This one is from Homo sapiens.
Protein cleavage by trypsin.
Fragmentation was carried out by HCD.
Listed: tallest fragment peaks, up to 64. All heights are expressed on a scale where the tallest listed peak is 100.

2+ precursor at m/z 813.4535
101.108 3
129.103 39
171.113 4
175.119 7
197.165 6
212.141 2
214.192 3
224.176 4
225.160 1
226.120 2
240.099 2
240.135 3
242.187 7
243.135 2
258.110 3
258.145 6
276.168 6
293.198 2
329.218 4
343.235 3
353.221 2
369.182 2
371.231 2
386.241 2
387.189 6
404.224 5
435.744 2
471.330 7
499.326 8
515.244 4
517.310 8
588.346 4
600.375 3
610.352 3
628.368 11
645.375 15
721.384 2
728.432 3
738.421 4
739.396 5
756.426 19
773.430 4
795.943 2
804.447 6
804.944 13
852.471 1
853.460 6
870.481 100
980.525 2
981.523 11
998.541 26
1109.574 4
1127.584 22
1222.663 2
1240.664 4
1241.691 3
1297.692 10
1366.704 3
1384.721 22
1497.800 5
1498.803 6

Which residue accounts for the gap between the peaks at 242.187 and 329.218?
Delta = 87.031; match: serine (S) (residue mass 87.032).

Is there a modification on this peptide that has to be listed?
No.

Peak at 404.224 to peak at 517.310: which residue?
Observed 113.086, residue mass 113.084, matched to leucine or isoleucine (L/I).

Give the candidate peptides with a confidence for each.
1. KLSGLEQPQGALQTR	high

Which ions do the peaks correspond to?
175.119 y1+
276.168 y2+
404.224 y3+
517.310 y4+
588.346 y5+
645.375 y6+
773.430 y7+
870.481 y8+
435.744 y8++
998.541 y9+
1127.584 y10+
1240.664 y11+
1297.692 y12+
1384.721 y13+
1497.800 y14+
242.187 b2+
329.218 b3+
386.241 b4+
499.326 b5+
628.368 b6+
756.426 b7+
852.471 y8-H2O+
853.460 y8-NH3+
980.525 y9-H2O+
1366.704 y13-H2O+
224.176 b2-H2O+
225.160 b2-NH3+
610.352 b6-H2O+
738.421 b7-H2O+
739.396 b7-NH3+
101.108 a1+
214.192 a2+
471.330 a5+
600.375 a6+
728.432 a7+
804.447 parent-H2O++
804.944 parent-NH3++
171.113 int. GL
226.120 int. QP
240.099 int. EQ-H2O
240.135 int. LSG-H2O
243.135 int. LE
258.110 int. EQ
258.145 int. LSG
371.231 int. LSGL
387.189 int. SGLE
1498.803 y14+ 13C

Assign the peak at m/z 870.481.
The ion observed at m/z 870.481 is y8+. It represents the last 8 residues (PQGALQTR), charge 1+.

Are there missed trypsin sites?
The missed-cleavage count is 1, with no cut after K1.

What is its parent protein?
WD repeat-containing protein 74 (WDR74, Q6RFH5), residues 359 to 373.

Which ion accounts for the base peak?
The signal at m/z 870.481 corresponds to y8+, namely the last 8 residues (PQGALQTR), charge 1+.